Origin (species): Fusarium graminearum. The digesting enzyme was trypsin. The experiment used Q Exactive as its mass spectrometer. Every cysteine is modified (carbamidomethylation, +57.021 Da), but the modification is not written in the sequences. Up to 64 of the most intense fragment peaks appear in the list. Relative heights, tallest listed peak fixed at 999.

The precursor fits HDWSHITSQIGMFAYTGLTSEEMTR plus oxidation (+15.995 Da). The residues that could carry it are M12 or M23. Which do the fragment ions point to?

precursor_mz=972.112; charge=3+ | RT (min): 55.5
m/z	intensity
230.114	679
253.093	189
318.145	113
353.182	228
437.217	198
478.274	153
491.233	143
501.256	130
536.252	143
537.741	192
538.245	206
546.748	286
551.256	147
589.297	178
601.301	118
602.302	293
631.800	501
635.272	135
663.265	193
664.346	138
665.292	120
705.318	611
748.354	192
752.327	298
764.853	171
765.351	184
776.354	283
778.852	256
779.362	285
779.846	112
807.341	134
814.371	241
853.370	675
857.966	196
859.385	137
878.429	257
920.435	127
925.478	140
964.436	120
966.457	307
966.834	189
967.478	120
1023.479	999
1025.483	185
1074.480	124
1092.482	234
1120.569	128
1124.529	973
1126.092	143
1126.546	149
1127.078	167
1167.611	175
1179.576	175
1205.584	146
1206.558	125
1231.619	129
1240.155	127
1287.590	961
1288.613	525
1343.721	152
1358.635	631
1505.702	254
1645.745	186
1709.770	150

M12 is the site: HDWSHITSQIGM[Oxidation]FAYTGLTSEEMTR. It is M12, and not M23, that fits y(7) at 853.370, y(10) at 1124.529 and y(11) at 1287.590.

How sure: 0.99
Assignments:
- y(4), 536.252
- y(5), 665.292
- y(6), 752.327
- y(7), 853.370
- y(8), 966.457
- y(9), 1023.479
- y(10), 1124.529
- y(11), 1287.590
- y(12), 1358.635
- y(13), 1505.702
- y(15), 1709.770
- y(20)^2, 1126.546
- b(2), 253.093
- b(5), 663.265
- b(6), 776.354
- b(8), 964.436
- b(9), 1092.482
- b(9)^2, 546.748
- b(10), 1205.584
- b(11)^2, 631.800
- b(12)^2, 705.318
- b(13)^2, 778.852
- b(14)^2, 814.371
- b(7)-H2O, 859.385
- b(9)-H2O, 1074.480
- b(9)-H2O^2, 537.741
- a(5), 635.272
- a(6), 748.354
- b(9)-H2O^2 M+1, 538.245